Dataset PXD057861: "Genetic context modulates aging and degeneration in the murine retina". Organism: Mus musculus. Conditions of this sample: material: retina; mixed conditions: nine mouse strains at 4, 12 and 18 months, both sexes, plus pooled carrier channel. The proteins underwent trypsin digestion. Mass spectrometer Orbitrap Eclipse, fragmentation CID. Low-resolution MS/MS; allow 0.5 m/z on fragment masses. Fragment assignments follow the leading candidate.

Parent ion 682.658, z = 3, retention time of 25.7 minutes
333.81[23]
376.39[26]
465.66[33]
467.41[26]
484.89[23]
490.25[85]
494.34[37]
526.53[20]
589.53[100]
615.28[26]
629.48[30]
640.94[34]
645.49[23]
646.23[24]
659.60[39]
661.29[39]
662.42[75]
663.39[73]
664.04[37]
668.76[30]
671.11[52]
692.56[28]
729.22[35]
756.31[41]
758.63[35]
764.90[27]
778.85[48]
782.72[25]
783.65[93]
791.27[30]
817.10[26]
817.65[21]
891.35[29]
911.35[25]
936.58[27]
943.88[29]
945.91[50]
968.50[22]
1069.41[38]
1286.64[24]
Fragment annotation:
376.39: y3
490.25: y4
589.53: y5
783.65: y7
911.35: y8
968.50: y9
484.89: y9 2+
1069.41: y10
615.28: y11 2+
1286.64: y12
692.56: y13 2+
791.27: y15 2+
817.65: b5
661.29: b10 2+
729.22: b11 2+
778.85: b12 2+
936.58: b15 2+
526.53: y10-H2O 2+
782.72: y15-H2O 2+
645.49: b3-H2O
Candidate peptides: {"[TMTpro]-C[Carbamidomethyl]PTPGC[Carbamidomethyl]TGQGHVNSNR": "99%"}
PTMs: a TMTpro tag on the N-terminus, carbamidomethylation on C1 and carbamidomethylation on C6 | Formula: C75[13C]7H133N27[15N]2O28S2 | Calculated mass: 2044.9492 Da | Share of listed intensity explained: 50% | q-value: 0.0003 | From protein: Myelin transcription factor 1 (Myt1, Q8CFC2) | Order not shown by the fragments: P2-T3, S14-N15